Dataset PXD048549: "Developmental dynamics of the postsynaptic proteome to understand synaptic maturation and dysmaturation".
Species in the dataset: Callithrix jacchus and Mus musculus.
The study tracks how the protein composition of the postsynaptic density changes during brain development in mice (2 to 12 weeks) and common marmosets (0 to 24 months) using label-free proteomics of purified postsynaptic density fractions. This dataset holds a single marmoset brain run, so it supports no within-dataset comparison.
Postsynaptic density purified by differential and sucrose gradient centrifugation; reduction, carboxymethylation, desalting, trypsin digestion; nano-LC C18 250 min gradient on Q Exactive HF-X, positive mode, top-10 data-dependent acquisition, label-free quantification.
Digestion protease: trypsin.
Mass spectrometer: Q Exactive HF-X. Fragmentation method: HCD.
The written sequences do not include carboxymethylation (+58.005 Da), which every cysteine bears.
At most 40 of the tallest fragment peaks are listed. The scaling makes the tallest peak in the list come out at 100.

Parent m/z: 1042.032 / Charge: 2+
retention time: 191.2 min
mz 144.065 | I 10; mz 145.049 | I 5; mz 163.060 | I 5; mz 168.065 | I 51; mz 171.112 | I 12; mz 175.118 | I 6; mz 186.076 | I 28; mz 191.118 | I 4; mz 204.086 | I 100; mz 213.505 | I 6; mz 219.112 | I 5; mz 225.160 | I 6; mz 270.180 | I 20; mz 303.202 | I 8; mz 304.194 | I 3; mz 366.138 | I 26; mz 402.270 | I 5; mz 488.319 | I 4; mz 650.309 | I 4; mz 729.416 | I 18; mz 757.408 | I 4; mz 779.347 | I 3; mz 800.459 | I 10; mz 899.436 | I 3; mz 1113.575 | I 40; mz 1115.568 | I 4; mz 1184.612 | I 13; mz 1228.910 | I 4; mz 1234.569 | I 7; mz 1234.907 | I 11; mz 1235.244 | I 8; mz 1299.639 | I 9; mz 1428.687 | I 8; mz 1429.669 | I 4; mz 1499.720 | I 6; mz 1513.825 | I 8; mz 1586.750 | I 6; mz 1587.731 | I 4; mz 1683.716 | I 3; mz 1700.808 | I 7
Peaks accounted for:
y11	1113.575
b3	270.180
y7	729.416
y12	1184.612
b2	171.112
y13	1299.639
y14	1428.687
y3	303.202
y17	1700.808
y16	1586.750
y15	1499.720
y4	402.270
First choice: VAVINSAEDAPSEAPTEVGVK, probability 99%
Modified residues: none | Explained intensity: 31% | Species: Callithrix jacchus | Measured neutral mass: 2082.049 Da | Stretches of unproven order: V1-A2, P11-A14, P15-E17, G19-K21